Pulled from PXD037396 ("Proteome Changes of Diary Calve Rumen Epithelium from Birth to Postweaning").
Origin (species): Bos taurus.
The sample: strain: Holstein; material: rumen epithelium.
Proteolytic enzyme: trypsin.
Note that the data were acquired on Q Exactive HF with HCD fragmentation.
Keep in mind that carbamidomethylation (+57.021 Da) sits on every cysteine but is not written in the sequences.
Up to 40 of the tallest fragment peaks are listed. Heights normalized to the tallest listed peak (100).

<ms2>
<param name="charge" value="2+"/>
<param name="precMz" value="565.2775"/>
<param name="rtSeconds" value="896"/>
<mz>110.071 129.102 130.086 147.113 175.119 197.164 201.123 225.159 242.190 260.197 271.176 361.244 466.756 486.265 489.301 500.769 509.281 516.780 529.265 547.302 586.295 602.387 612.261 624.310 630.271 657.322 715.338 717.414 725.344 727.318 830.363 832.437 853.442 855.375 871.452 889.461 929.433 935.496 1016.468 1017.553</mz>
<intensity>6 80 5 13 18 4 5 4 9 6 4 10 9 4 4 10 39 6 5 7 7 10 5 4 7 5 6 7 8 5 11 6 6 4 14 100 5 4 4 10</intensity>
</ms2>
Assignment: LSVDEGPQER
P(correct): 90%
Mods: none
Elemental formula: C46H76N14O19
Calculated monoisotopic mass: 1128.5411 Da
Precursor error: -0.6 ppm
Explained intensity: 12%
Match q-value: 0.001
Species: Bos taurus
Precursor neutral mass: 1128.540 Da
Residues the ladder does not order: G6-E9
Fragment matches:
  175.12 y1
  586.30 y5
  715.34 y6
  830.36 y7
  929.43 y8
  1016.47 y9
  201.12 b2
Further peaks fit a co-eluting peptide: LKGDDLQTIK (2+), giving y1 147.11, y2 260.20, y3 361.24, y4 489.30, b5 529.27, y5 602.39, y6 717.41, y7 832.44, b8 871.45, y8 889.46, y9 1017.55